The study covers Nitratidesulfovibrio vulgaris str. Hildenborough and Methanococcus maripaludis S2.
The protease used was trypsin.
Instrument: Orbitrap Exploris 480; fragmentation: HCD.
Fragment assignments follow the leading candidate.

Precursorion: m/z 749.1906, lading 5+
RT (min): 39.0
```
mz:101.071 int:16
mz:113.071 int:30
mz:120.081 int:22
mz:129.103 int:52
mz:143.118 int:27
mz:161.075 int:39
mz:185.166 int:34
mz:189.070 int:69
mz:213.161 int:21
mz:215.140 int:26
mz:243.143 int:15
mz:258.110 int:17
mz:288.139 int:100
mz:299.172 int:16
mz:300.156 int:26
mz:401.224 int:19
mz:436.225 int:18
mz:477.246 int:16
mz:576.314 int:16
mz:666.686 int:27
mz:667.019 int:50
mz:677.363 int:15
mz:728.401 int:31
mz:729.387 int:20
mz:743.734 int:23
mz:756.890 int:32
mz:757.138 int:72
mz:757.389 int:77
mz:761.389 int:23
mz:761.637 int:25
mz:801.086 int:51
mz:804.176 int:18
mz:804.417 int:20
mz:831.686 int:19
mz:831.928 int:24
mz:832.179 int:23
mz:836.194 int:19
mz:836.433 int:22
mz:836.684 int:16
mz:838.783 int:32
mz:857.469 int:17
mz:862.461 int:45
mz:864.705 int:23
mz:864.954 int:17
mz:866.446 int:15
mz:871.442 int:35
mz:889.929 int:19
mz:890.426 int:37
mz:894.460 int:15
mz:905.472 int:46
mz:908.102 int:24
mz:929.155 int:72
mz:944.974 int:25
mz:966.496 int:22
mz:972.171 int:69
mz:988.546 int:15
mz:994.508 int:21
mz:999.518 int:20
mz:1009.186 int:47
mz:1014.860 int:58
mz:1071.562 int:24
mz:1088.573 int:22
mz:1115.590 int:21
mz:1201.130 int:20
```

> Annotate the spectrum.
mz,ion
101.071,imm. Q
120.081,imm. F
161.075,a2
185.166,int(VI-CO)
189.070,b2
213.161,int(VI)
258.110,int(QE)
288.139,b3
299.172,int(GIQ)
300.156,int(IEG)
401.224,b4
436.225,y9²⁺
477.246,y5
576.314,y6
677.363,y7
743.734,y21³⁺
801.086,y23³⁺
838.783,b24³⁺
862.461,y25³⁺
871.442,y9
905.472,y26³⁺
929.155,y27³⁺
944.974,y18²⁺
972.171,y28³⁺
994.508,y19²⁺
1014.860,y29³⁺
1071.562,y31³⁺
1201.130,y23²⁺

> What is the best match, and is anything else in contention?
GMVIEGIQEAEALGDIKVFQAGTRLEDGHTVSTGGR, 99%

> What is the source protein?
Phosphoribosylamine--glycine ligase (purD, Q72ET0, Nitratidesulfovibrio vulgaris), residues 345 to 380.

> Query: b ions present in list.
b2, b3, b4 and b24.

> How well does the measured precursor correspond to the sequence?
Error in ppm: +10.0 (calculated m/z 749.1831).